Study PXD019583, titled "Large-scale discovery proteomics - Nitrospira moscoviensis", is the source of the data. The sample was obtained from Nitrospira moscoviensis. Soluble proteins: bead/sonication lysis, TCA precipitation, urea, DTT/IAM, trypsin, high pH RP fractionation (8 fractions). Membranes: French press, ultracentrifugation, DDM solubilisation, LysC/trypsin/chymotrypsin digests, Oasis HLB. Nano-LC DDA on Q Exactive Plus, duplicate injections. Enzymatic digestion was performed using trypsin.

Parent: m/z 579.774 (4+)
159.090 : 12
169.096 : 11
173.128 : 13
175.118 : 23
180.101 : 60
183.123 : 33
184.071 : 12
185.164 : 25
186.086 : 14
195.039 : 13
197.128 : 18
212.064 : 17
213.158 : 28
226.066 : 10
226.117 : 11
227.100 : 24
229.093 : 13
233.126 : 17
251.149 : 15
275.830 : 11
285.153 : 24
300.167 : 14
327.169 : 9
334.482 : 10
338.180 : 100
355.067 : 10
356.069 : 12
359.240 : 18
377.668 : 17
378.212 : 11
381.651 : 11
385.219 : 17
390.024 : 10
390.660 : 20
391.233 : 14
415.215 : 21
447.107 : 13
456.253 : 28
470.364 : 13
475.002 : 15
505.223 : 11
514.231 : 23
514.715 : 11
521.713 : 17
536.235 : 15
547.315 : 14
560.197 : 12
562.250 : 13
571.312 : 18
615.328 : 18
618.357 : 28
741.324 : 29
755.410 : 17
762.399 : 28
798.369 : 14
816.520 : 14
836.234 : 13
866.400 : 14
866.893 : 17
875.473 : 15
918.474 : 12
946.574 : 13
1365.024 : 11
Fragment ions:
y1 175.118
b2-CH4SO 197.128
y2 338.180
y9++ 562.250
y13++ 741.324
y7 866.400
Sequence: LM[Oxidation]GPAVHIDVSGPC[Carbamidomethyl]AADRDYR
Match probability: 90%
Theoretical neutral mass: 2315.0787 Da; Matched intensity: 17%; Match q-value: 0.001; Taxon: Nitrospira moscoviensis; Observed mass: 2315.067 Da; Order not shown by the fragments: L1-I8, D9-G12, P13-C14, A15-D19
Probably mixed in: QGVLFSLHMK [z=2] - b2 186.086, b3 285.153, y5 615.328, y6 762.399, y7 875.473